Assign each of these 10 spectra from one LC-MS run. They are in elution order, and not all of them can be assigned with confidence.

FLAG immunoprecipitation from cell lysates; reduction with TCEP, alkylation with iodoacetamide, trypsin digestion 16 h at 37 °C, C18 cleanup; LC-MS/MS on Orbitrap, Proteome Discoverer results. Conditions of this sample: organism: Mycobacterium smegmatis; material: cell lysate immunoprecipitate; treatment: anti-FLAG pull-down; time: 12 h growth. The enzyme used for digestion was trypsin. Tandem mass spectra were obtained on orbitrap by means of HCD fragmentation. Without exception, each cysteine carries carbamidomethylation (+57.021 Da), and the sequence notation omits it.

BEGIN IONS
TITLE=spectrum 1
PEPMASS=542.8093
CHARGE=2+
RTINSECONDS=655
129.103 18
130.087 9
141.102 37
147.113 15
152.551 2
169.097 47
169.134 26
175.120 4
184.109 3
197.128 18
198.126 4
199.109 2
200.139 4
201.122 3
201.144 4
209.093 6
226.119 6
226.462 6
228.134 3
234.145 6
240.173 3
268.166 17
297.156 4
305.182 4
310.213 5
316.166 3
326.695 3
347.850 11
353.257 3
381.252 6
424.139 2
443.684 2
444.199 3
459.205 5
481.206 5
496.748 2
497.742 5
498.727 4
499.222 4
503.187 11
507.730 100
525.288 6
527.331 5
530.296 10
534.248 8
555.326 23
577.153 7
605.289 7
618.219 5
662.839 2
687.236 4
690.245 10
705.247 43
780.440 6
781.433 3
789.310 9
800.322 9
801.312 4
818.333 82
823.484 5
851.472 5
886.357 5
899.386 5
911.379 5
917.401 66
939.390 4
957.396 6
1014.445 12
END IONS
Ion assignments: 129.103 = y1-H2O; 130.087 = y1-NH3; 147.113 = y1; 234.145 = y2; 305.182 = y3; 326.695 = b6^2; 527.331 = a5; 530.296 = y5; 555.326 = b5; 780.440 = b7; 823.484 = a8; 851.472 = b8
Assignment: RGELVPQASK
Conf.: 0.90
Monoisotopic mass: 1083.6037 Da; Error: +0.4 ppm; Matched intensity: 14%; Precursor neutral mass: 1083.604 Da

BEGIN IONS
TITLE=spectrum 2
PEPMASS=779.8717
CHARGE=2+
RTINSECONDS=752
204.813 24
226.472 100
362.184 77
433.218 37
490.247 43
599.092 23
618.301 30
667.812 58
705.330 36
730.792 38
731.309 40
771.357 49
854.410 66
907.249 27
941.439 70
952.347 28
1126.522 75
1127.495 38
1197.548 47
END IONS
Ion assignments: 362.184 = b3; 433.218 = b4; 490.247 = b5; 618.301 = b6; 667.812 = y13^2; 705.330 = b7; 771.357 = parent-NH3^2; 854.410 = y8; 941.439 = y9; 1126.522 = y11; 1197.548 = y12
Assignment: (-17.03)-QIHAGQSPDSATHAR
Conf.: 0.90
Monoisotopic mass: 1557.7284 Da; Error: +0.3 ppm; Matched intensity: 65%; Precursor neutral mass: 1557.729 Da

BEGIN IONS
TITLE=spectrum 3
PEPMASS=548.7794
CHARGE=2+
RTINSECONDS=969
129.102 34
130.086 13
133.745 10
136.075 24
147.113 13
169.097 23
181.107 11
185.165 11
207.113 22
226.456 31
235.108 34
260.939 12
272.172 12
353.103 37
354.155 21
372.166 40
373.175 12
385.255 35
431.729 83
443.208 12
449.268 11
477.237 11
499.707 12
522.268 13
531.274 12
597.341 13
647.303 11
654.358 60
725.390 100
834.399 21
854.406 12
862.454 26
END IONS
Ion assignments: 136.075 = immonium Y; 207.113 = a2; 235.108 = b2; 272.172 = y2; 354.155 = b3-H2O; 372.166 = b3; 385.255 = y3; 431.729 = y8^2; 443.208 = b4; 597.341 = y5; 654.358 = y6; 725.390 = y7; 862.454 = y8
Assignment: AYHAGPDLPR
Conf.: 0.99
Monoisotopic mass: 1095.5461 Da; Error: -1.7 ppm; Matched intensity: 61%; Precursor neutral mass: 1095.544 Da

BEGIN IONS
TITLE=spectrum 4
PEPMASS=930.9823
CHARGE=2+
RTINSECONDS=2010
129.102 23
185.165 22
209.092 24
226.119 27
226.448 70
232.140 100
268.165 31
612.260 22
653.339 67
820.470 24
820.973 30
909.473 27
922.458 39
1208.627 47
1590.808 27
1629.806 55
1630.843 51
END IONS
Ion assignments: 232.140 = y2; 268.165 = int(PLG); 653.339 = b6; 922.458 = parent-NH3^2; 1208.627 = y12; 1590.808 = y16; 1629.806 = b16
Assignment: NRPLGDGVITGYGTIDGR
Conf.: 0.60
Could also be: another sequence or form 0.40
Precursor neutral mass: 1859.950 Da

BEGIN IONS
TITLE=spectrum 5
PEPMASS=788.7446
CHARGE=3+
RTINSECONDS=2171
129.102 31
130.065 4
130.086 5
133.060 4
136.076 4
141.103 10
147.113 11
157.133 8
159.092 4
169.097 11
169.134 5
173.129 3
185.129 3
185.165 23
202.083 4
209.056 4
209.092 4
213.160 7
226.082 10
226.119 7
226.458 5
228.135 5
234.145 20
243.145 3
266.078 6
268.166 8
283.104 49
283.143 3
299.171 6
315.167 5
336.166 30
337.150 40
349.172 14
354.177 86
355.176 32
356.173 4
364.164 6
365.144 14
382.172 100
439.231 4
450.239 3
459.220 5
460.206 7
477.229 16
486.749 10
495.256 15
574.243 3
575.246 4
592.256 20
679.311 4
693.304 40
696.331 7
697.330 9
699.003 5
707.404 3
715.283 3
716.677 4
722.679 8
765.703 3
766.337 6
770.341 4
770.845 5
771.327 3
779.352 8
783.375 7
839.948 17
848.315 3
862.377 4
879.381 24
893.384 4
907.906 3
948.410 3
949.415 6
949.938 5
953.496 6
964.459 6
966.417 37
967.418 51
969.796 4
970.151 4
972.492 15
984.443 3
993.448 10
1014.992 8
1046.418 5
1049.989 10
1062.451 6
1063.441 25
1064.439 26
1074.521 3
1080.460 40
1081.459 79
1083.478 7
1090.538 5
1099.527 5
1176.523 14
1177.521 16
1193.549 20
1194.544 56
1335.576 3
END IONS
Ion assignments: 136.076 = immonium Y; 157.133 = a2; 185.129 = b2; 439.231 = y3; 486.749 = y8^2; 839.948 = y15^2; 964.459 = b9-NH3; 972.492 = y8; 1090.538 = y19^2
Assignment: AIEDEKPPTNIALPHEGLTYR
Conf.: 0.90
Monoisotopic mass: 2363.2121 Da; Error: -0.1 ppm; Matched intensity: 5%; Precursor neutral mass: 2363.212 Da

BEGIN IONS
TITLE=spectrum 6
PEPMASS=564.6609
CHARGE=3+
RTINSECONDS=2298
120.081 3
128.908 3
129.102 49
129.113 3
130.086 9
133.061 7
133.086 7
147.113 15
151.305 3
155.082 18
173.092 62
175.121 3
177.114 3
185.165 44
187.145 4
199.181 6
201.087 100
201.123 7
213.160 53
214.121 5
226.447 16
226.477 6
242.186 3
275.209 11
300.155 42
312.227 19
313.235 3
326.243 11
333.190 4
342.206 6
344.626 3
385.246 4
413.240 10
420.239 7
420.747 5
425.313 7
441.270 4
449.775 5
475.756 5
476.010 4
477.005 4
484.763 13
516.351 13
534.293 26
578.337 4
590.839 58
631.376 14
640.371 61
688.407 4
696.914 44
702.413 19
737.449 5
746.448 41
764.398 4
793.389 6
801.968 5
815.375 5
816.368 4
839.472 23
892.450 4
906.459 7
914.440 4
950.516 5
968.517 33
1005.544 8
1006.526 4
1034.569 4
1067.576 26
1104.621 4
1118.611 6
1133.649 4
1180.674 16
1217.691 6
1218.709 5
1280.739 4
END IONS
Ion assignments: 129.102 = y1-H2O; 130.086 = y1-NH3; 147.113 = y1; 173.092 = a2; 185.165 = int(VL-CO); 201.087 = b2; 213.160 = int(VL); 242.186 = int(LK); 275.209 = y2; 300.155 = b3; 312.227 = int(VLV); 326.243 = int(LVL); 385.246 = a4; 413.240 = b4; 420.239 = y8^2; 425.313 = int(VLVL); 441.270 = int(EVLV); 475.756 = y9-H2O^2; 484.763 = y9^2; 516.351 = y5; 534.293 = y10^2; 590.839 = y11^2; 631.376 = y6; 640.371 = y12^2; 688.407 = y13-NH3^2; 696.914 = y13^2; 702.413 = y7; 737.449 = y14-H2O^2; 746.448 = y14^2; 801.968 = y15-H2O^2; 839.472 = y8; 950.516 = y9-H2O; 968.517 = y9; 1067.576 = y10; 1180.674 = y11
Assignment: AEVLVLVEHADGALKK
Conf.: 0.99
Monoisotopic mass: 1690.9618 Da; Error: -0.5 ppm; Matched intensity: 80%; Precursor neutral mass: 1690.961 Da

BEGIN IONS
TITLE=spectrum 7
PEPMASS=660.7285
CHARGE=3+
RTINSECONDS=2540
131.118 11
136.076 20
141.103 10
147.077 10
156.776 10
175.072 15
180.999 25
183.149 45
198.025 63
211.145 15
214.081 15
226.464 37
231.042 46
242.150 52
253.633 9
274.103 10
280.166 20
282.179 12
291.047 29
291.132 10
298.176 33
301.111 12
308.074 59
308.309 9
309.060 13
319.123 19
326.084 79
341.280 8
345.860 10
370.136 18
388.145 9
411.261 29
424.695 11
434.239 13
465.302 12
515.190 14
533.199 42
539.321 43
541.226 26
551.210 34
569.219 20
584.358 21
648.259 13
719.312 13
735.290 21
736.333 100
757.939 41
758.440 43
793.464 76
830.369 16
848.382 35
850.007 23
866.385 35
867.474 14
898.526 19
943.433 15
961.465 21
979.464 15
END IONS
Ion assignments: 282.179 = b3; 434.239 = y9^2; 584.358 = y6; 757.939 = y15^2; 758.440 = y15^2 isotope; 793.464 = y16^2; 850.007 = y17^2; 867.474 = y9; 898.526 = y18^2
Assignment: LAPIAPVRPVVPADAPGALR
Conf.: 0.90
Monoisotopic mass: 1979.1680 Da; Error: -2.2 ppm; Matched intensity: 18%; Precursor neutral mass: 1979.164 Da

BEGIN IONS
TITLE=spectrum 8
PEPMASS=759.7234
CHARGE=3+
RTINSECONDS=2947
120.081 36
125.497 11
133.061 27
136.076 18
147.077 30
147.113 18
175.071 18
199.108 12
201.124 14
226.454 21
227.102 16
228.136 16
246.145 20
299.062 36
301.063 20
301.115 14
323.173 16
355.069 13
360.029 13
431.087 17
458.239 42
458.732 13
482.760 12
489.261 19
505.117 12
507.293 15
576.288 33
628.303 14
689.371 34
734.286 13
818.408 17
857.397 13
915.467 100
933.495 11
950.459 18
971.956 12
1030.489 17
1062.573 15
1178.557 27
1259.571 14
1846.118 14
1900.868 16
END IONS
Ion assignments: 323.173 = int(APGP); 458.239 = y8^2; 489.261 = y4; 507.293 = b6; 576.288 = y5; 689.371 = y6; 818.408 = y7; 915.467 = y8; 1030.489 = y9
Assignment: LAPGPAPSQLSDIDPEISGAWR
Conf.: 0.90
Monoisotopic mass: 2276.1437 Da; Error: +2.0 ppm; Matched intensity: 34%; Precursor neutral mass: 2276.148 Da

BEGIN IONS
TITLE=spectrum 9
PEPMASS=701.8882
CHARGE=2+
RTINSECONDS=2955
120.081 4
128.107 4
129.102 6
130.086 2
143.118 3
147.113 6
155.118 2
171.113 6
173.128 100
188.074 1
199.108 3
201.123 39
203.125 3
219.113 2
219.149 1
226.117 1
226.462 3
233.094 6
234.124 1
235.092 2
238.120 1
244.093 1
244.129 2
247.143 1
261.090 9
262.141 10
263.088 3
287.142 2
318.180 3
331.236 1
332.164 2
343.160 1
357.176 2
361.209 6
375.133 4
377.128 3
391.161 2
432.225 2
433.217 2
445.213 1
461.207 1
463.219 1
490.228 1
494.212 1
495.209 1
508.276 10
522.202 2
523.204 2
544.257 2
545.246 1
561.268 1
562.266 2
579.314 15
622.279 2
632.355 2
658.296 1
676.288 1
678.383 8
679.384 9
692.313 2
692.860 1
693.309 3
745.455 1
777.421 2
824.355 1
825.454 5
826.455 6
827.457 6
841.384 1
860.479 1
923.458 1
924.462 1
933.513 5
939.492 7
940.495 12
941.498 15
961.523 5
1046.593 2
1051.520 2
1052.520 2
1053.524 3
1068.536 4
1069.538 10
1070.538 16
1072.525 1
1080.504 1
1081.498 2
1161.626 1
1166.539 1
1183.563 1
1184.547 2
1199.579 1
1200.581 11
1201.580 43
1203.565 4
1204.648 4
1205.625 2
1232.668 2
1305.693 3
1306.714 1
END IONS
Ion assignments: 120.081 = immonium F; 143.118 = a2; 171.113 = b2; 357.176 = b4; 777.421 = y6; 933.513 = y8; 1046.593 = y9; 1161.626 = y10; 1232.668 = y11
Assignment: AVADLGVNIDFIR
Conf.: 0.90
Monoisotopic mass: 1401.7616 Da; Error: +0.2 ppm; Matched intensity: 5%; Precursor neutral mass: 1401.762 Da
Likely also present: TVMENFVAFVDK (2+, m/z 700.35): 147.113 = y1; 201.123 = b2; 262.141 = y2; 332.164 = b3; 361.209 = y3; 461.207 = b4; 508.276 = y4; 579.314 = y5; 678.383 = y6; 825.454 = y7; 939.492 = y8; 1068.536 = y9; 1199.579 = y10

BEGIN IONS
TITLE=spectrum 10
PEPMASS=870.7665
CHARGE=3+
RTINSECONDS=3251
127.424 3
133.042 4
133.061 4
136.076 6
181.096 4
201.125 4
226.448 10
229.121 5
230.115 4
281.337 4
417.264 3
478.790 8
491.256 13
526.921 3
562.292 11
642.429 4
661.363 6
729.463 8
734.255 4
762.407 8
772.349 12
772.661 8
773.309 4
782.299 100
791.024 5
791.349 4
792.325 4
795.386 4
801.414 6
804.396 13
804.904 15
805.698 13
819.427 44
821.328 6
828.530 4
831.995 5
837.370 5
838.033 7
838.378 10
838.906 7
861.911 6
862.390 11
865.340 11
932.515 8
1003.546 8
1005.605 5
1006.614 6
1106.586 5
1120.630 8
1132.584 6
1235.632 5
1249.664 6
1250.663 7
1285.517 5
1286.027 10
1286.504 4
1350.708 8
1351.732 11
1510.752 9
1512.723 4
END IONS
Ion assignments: 136.076 = immonium Y; 201.125 = a2; 229.121 = b2; 491.256 = y4; 562.292 = y5; 661.363 = y6; 762.407 = y7; 801.414 = y8-H2O; 819.427 = y8; 837.370 = b7; 932.515 = y9; 1003.546 = y10; 1132.584 = y11
Assignment: VETYTDQAVELTQEALGTVASQTR
Conf.: 0.90
Monoisotopic mass: 2609.2821 Da; Error: -1.7 ppm; Matched intensity: 24%; Precursor neutral mass: 2609.278 Da